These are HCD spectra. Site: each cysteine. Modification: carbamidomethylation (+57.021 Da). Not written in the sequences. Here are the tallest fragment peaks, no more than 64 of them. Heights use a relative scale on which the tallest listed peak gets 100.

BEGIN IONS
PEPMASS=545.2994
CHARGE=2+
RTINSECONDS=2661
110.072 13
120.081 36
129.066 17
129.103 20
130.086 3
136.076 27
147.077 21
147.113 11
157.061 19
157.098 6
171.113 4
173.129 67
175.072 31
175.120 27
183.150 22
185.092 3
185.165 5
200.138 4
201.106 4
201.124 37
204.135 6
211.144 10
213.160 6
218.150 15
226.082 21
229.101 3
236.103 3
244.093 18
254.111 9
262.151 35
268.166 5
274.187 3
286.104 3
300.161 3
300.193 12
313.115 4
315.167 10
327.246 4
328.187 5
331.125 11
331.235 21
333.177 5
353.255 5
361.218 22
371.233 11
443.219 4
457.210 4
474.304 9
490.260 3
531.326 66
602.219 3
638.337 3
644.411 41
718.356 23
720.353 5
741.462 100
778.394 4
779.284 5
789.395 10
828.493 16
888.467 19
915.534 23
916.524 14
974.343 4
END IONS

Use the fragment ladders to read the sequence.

The precursor is at m/z 545.2994, its charge is 2+, and its neutral mass is 1088.584 Da.

y series, C-terminal residue first, counted from water plus a proton (19.018):
y1 175.120: +156.102 = R
y2 274.187: +99.067 = V
y3 361.218: +87.031 = S
y4 474.304: +113.086 = L/I
y5 531.326: +57.022 = G
y6 644.411: +113.085 = L/I
y7 741.462: +97.051 = P
y8 828.493: +87.031 = S
y9 915.534: +87.041 = S
Taking the last y ion from MH+ leaves 174.06 = possibly S + S

So far the sequence reads {174.06}SSPLGLSVR, with masses in place of the unread parts. Leu and Ile weigh the same, so both are written L.

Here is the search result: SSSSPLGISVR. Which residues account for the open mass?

- SS: calculated 174.064, observed 174.06
Total: 1088.583 Da calculated, 1088.584 Da from the precursor.

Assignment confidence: very high
Assigned peaks: y1 (175.12), y2 (274.19), y3 (361.22), y4 (474.30), y5 (531.33), y6 (644.41), y7 (741.46), y7 2+ (371.23), y8 (828.49), y9 (915.53), b2 (175.07), b2-H2O (157.06), b3-H2O (244.09), b4-H2O (331.13), a2 (147.08), internal-SP-CO (157.10), internal-LG (171.11), internal-IS-CO (173.13), internal-PL-CO (183.15), internal-SP (185.09), internal-IS (201.12), internal-PL (211.14), internal-PLG (268.17), internal-ISV (300.19)